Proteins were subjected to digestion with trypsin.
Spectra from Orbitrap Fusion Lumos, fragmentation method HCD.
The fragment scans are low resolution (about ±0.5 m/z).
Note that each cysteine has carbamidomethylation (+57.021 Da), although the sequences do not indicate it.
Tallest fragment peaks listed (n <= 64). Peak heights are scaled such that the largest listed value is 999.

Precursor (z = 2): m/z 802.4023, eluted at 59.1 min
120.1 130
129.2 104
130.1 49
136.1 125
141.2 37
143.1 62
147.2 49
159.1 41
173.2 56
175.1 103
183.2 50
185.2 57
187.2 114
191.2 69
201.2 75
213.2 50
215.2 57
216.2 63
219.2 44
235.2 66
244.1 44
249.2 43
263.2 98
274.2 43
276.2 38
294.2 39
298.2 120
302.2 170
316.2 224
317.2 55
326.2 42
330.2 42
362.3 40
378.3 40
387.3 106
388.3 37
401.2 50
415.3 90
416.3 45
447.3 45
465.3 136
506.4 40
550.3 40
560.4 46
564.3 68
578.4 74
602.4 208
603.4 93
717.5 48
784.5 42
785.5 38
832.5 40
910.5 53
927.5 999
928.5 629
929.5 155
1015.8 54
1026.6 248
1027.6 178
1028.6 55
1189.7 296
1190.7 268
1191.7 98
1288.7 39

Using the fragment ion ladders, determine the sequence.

The precursor ion at m/z 802.4023 carries charge 2+, so its neutral mass is 1602.790 Da.

The y series is read from the C-terminus and starts from water plus a proton (19.018):
y1 175.1: +156.1 = R
y2 276.2: +101.1 = T
y4 602.4: +326.2 = tentatively Y + Y
y5 717.5: +115.1 = D
y7 927.5: +210.0 = maybe L/I + P; order not shown
y8 1026.6: +99.1 = V
y9 1189.7: +163.1 = Y
y10 1288.7: +99.0 = V
The last y ion falls 315.1 short of MH+, which corresponds to maybe E + W; order not shown

Start at 1.007 (a proton) and follow the b series from the N-terminus:
b2 201.2: +200.2 = maybe A + E, or L/I + S, or T + V; order not shown
b3 316.2: +115.0 = D
b4 415.3: +99.1 = V
b5 578.4: +163.1 = Y

These singly charged ions give only part of the sequence: <gap 200.2>DVYV<gap 210.0>D<gap 326.2>TR.

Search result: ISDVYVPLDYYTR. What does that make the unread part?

200.2 = IS (calculated 200.116)
210.0 = PL (calculated 210.137)
326.2 = YY (calculated 326.127)
The whole peptide comes to 1602.793 Da, against 1602.790 measured.

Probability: 0.99
Peak annotations:
ion	m/z
y7	927.5
y7 isotope	928.5
y9	1189.7
y9 isotope	1190.7
y8	1026.6
b3	316.2
y4	602.4
y8 isotope	1027.6
imm(Y)	136.1
b3-H2O	298.2
a4	387.3
y1	175.1
y4 isotope	603.4
b4	415.3
b2	201.2
b5	578.4
a2	173.2
y7-NH3	910.5
b2-H2O	183.2
y5	717.5
b5-H2O	560.4
a5	550.3
y10	1288.7
y2	276.2